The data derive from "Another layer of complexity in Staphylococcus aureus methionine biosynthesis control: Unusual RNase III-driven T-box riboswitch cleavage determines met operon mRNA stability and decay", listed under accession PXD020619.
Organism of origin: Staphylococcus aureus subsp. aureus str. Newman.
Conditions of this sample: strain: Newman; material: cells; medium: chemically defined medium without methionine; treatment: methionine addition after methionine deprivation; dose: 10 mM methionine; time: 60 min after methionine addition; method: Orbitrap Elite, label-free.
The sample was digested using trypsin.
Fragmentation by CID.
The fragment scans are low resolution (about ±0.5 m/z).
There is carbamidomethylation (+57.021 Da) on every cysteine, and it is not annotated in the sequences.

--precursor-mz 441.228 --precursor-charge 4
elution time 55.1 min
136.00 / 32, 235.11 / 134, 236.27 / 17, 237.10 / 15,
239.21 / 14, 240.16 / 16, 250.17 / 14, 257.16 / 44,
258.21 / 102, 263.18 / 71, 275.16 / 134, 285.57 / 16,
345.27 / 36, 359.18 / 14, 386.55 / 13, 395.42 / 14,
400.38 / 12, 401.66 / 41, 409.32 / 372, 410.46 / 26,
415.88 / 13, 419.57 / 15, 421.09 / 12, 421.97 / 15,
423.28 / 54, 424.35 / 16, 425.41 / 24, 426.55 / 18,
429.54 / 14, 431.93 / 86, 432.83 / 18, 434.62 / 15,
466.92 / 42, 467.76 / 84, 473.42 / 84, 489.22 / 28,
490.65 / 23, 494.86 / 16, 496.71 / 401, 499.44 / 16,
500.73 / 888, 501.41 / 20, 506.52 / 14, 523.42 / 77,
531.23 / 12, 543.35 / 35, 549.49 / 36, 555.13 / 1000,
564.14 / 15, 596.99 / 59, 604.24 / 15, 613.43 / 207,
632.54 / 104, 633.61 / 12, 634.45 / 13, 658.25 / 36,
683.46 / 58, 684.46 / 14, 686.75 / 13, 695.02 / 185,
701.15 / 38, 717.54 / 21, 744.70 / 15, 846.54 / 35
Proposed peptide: VYVHAFLDGRDVDQK
ID confidence: secure, 99%
Theoretical neutral mass: 1760.8846 Da; Intensity explained: 74%; Cleavages seen: 10 of 14; Organism: Staphylococcus aureus; Precursor neutral mass: 1760.883 Da; Order taken from the database: G9-D11, V12-D13, Q14-K15
Fragment ions:
m/z 136.00: immonium Y
m/z 235.11: a2
m/z 257.16: y2-H2O
m/z 258.21: y2-NH3
m/z 263.18: b2
m/z 275.16: y2
m/z 409.32: y7 2+
m/z 466.92: y8 2+
m/z 467.76: y12 3+
m/z 473.42: b8 2+
m/z 489.22: y4
m/z 496.71: b13 3+
m/z 500.73: y13 3+
m/z 523.42: y9 2+
m/z 555.13: y14 3+
m/z 596.99: y10 2+
m/z 632.54: y11 2+
m/z 701.15: y12 2+
m/z 717.54: b6